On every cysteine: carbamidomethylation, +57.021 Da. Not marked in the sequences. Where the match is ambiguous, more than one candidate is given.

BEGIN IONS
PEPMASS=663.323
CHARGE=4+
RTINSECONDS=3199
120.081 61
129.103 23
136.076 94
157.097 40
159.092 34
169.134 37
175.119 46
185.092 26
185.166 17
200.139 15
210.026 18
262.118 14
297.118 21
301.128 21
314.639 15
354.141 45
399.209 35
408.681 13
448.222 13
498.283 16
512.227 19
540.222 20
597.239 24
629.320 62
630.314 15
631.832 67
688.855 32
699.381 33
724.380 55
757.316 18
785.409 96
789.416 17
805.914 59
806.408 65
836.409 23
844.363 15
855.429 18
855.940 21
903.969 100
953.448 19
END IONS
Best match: SPTEYHEPVYANPFYRPTTPQR
Confidence in the match: 0.90
Also possible: none in contention
Matched intensity: 51% | Backbone bonds with an ion: 9 of 21 | Protein: Palmdelphin (PALMD, Q9NP74) | Protein positions: 253-274 | Taxon: Homo sapiens
Annotated peaks: 120.081 = imm F, 136.076 = imm Y, 157.097 = a2+, 175.119 = y1+, 185.092 = b2+, 301.128 = YH internal, 448.222 = VYAN internal, 631.832 = y10++, 688.855 = y11++, 699.381 = y6+, 724.380 = y12++, 757.316 = PTEYHE internal, 805.914 = y13++, 844.363 = b7+, 855.429 = y14++, 903.969 = y15++

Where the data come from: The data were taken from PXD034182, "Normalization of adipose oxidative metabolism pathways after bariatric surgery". Species: Homo sapiens. Recorded for this sample: material: subcutaneous abdominal adipose tissue; clinical group: morbid obesity; time: baseline (at surgery). Digestion was done with trypsin. The mass spectrometer used was Q Exactive HF, with HCD as the fragmentation method.